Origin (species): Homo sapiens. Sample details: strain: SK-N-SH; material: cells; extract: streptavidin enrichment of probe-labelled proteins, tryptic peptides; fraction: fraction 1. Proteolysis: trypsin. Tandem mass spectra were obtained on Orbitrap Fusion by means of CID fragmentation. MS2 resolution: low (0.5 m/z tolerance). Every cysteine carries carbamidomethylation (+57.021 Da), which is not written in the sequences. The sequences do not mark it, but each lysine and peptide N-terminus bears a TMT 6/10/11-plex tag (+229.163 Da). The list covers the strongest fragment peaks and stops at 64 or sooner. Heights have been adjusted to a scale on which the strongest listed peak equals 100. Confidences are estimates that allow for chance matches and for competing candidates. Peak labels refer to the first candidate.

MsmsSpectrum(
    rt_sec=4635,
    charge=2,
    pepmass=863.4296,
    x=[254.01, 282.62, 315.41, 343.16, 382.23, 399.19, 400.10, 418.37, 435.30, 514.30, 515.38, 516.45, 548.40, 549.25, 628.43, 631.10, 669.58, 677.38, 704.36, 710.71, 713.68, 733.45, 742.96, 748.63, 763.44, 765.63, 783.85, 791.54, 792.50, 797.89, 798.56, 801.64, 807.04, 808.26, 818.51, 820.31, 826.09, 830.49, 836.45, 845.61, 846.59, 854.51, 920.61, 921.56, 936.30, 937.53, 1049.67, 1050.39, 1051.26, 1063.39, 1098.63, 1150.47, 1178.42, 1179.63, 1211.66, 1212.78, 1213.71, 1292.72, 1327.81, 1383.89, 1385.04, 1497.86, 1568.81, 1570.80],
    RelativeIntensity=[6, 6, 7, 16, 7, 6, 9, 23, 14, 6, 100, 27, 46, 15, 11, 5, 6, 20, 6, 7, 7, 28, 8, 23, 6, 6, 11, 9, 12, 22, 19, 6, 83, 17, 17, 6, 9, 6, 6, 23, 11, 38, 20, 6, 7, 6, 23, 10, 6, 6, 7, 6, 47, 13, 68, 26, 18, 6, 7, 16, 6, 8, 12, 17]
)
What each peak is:
mz,ion
548.40,y4
677.38,y5 +E
1098.63,y8 +YEE
1211.66,y9 +L
1383.89,y11 +GD
515.38,b3 +LGD
628.43,b4 +L
791.54,b5 +Y
920.61,b6 +E
1049.67,b7 +E
733.45,b10^2 +EMR
797.89,b11^2 +E
382.23,b2-H2O
1292.72,b9-NH3
315.41,a1
763.44,a5
854.51,parent-H2O^2
516.45,b3 iso1
549.25,y4 iso1
921.56,b6 iso1
1212.78,y9 iso1
1385.04,y11 iso1
What it could be: {"LGDLYEEEMREL": 0.99}
Monoisotopic mass: 1724.8494 Da; Species: Homo sapiens; Neutral mass: 1724.845 Da; Termini: one end was not made by the enzyme; Stretches of unproven order: G2-D3, M9-R10